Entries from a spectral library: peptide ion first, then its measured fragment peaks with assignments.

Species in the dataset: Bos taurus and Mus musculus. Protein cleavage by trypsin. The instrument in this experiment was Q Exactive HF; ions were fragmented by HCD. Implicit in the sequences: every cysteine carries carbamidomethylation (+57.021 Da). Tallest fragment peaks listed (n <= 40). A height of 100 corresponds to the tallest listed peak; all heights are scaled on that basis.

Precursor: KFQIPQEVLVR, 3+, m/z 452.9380
101.07 18 immonium Q
102.05 12 immonium E
115.09 34
120.08 26 immonium F
129.10 25
158.09 14 y1-17
175.12 79 y1
185.16 16 internal VL-28
197.16 13
201.12 11
212.14 15
213.16 13 internal VL
214.04 11
226.12 48 internal PQ
242.15 24 internal QI
257.16 28 y2-17
274.19 37 y2
276.13 33 internal FQ
276.17 12 b2
338.13 14
355.16 23 internal PQE
386.22 23 b3-18
387.27 97 y3
389.22 15 internal FQI
404.23 40 b3
412.24 22 y7-17^2+
420.75 19 y7^2+
472.29 16
486.34 86 y4
489.32 27 a4
499.30 11 b4-18
500.29 15 b4-17
517.31 95 b4
597.37 17 y5-18
615.38 100 y5
708.41 14
726.41 54 y6-17
743.44 33 y6
840.49 12 y7
871.46 11 b7
How sure: 99%

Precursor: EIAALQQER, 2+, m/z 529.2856
74.06 11
84.04 10 immonium E-18
84.08 12
86.10 92 immonium L/I
102.06 12 a1
110.07 17
129.07 10
129.10 20
130.09 10
136.08 93
147.11 20
166.06 13
175.12 48 y1
197.13 28
199.18 20
215.14 100 a2
225.12 13 b2-18
235.14 62
242.15 21 internal LQ
243.13 18 b2
244.09 10
251.15 14
263.14 17
268.17 10
296.16 45 b3-18
310.17 12
367.20 12 b4-18
432.22 23 y3
511.34 13
543.25 11 y4-17
553.26 15
560.28 47 y4
588.34 12
664.30 10
673.36 41 y5
681.32 10
744.40 33 y6
794.41 22
806.42 11
815.44 61 y7
How sure: 99%

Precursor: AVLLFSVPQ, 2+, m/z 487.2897
70.07 18 immonium P
72.08 15 immonium V
82.12 8
83.46 8
84.64 8
86.10 18 immonium L/I
86.64 7
113.14 7
115.74 8
120.08 9 immonium F
143.12 31 a2
147.08 21 y1
171.11 16 b2
214.84 12
214.86 21
244.13 100 y2
280.26 7
282.84 8
284.19 20 b3
339.20 11
372.97 8
389.41 9
475.37 8
699.15 10
974.05 8
How sure: 98%

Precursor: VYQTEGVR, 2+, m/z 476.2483
70.07 7
72.08 40 immonium V
84.04 10 immonium E-18
86.10 5
101.07 16 immonium Q
102.06 8 immonium E
104.05 3
110.07 3
129.10 5
136.08 100 immonium Y
147.08 4
147.11 3
158.09 5 y1-17
169.13 5
175.12 22 y1
181.10 7
185.09 3
187.11 3
212.10 3
213.09 4 internal TE-18
214.02 7
231.10 3 internal TE
233.10 3
235.14 67 a2
262.08 5
263.14 11 b2
292.13 8 internal YQ
314.18 3 y3-17
327.17 2
331.21 22 y3
336.18 15 y6-18^2+
442.24 3 y4-18
460.25 11 y4
543.29 3 y5-18
561.30 41 y5
662.36 7
671.35 10 y6-18
672.33 14 y6-17
689.35 42 y6
852.42 9 y7
How sure: 99%